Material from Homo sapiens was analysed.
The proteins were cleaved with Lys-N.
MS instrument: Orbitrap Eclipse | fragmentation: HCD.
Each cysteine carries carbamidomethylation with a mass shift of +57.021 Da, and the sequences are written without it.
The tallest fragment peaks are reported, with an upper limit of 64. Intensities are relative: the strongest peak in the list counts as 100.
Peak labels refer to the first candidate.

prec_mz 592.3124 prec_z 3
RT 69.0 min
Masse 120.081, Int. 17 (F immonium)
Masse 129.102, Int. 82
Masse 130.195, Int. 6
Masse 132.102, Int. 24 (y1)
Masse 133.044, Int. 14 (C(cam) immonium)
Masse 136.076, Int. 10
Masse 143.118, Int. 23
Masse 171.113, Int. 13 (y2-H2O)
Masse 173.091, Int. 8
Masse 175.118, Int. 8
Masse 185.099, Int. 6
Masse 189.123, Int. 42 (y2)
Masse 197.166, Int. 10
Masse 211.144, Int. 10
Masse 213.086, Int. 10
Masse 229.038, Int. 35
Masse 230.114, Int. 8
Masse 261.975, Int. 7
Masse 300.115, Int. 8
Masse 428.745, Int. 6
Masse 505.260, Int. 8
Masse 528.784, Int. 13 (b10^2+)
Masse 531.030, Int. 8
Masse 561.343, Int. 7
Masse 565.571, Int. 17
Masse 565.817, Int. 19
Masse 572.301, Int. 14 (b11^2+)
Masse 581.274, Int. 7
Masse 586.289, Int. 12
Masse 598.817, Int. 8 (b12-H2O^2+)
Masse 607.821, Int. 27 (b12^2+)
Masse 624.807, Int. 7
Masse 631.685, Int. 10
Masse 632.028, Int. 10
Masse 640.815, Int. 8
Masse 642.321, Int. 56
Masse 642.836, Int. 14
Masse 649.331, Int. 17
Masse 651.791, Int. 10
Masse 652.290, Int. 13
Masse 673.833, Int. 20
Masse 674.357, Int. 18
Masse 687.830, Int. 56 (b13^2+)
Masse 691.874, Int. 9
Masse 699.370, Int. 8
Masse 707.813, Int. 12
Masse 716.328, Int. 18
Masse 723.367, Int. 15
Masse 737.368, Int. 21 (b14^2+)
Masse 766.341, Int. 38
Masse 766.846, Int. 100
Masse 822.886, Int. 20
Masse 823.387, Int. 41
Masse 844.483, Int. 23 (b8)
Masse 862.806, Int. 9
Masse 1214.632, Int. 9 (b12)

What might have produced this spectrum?
1) KGRVFANAPDSACVIGL, 99%

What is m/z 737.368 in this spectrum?
Identity of m/z 737.368: b14^2+ - the first 14 residues (KGRVFANAPDSACV), charge 2+.